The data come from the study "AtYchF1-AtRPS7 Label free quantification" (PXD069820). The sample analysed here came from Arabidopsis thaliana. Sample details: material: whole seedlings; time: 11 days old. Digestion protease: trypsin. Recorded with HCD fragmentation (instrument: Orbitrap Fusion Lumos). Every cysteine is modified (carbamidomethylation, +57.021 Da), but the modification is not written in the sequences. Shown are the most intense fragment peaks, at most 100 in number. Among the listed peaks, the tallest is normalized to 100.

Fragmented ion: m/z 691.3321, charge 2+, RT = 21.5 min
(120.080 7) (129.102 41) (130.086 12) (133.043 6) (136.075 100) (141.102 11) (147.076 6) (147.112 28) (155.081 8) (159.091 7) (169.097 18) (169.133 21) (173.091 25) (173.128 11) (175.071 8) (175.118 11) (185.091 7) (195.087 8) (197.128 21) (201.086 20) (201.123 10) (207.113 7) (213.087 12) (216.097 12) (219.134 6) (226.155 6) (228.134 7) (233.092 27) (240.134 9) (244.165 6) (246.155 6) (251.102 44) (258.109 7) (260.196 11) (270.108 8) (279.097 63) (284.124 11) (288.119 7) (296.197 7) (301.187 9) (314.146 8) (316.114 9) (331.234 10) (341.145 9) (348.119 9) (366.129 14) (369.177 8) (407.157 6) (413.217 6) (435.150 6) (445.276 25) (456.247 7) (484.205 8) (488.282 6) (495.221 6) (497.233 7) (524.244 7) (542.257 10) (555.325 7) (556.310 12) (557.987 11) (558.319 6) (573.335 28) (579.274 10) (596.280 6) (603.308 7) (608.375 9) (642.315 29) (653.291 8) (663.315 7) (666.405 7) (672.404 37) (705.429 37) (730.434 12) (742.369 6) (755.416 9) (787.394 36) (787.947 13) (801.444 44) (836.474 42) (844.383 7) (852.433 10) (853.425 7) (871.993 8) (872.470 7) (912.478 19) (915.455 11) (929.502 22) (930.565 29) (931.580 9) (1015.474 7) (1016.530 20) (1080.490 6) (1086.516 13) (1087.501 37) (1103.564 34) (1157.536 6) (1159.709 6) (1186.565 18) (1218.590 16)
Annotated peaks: 136.075 (Y immonium); 279.097 (b2); 801.444 (y7); 251.102 (a2); 129.102 (y1-H2O); 672.404 (y6); 1103.564 (y10); 147.112 (y1); 573.335 (y5); 445.276 (y4); 929.502 (y8); 1016.530 (y9); 912.478 (y8-NH3); 1218.590 (y11); 366.129 (b3); 556.310 (y5-NH3); 130.086 (y1-NH3); 260.196 (y2); 331.234 (y3); 348.119 (b3-H2O); 314.146 (internal QNA); 456.247 (y8-H2O++); 435.150 (b4-H2O)
Possible identities:
1. YDSSQEVQNAIK 99%
Formula: C58H92N16O23
Monoisotopic mass: 1380.6521 Da
Error: -1.8 ppm
Bonds covered: 11 of 11
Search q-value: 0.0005
Precursor neutral mass: 1380.650 Da
Termini: one end was not made by the enzyme